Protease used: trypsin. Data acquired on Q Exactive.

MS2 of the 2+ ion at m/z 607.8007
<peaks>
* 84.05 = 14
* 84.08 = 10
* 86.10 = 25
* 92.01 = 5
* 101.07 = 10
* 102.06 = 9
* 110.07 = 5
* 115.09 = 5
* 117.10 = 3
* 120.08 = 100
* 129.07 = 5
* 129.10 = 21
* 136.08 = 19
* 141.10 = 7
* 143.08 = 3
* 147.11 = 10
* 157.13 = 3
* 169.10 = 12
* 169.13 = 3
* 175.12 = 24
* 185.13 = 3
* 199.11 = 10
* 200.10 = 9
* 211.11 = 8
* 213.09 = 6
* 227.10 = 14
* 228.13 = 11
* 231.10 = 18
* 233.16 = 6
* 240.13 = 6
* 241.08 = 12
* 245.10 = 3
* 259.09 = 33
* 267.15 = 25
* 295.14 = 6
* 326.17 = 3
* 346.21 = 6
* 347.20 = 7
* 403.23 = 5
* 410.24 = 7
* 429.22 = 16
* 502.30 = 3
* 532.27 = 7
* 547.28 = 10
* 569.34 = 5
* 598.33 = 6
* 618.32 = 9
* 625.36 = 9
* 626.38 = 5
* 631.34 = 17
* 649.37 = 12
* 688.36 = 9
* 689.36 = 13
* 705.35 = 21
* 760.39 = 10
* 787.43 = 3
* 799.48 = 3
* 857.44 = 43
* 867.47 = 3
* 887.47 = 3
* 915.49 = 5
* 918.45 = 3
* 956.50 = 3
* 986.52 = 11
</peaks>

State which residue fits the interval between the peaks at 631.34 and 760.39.
The two peaks differ by 129.05; this matches glutamate (E), residue mass 129.04.

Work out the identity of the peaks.
175.12: y_1, 403.23: y_3, 532.27: y_4, 631.34: y_5, 760.39: y_6, 857.44: y_7, 429.22: y_7^2+, 956.50: y_8, 259.09: b_2, 241.08: b_2-H2O, 102.06: a_1, 231.10: a_2, 326.17: int(EVP), 84.05: imm(E-H2O)

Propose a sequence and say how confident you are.
1) EEVPEVEVER - 99%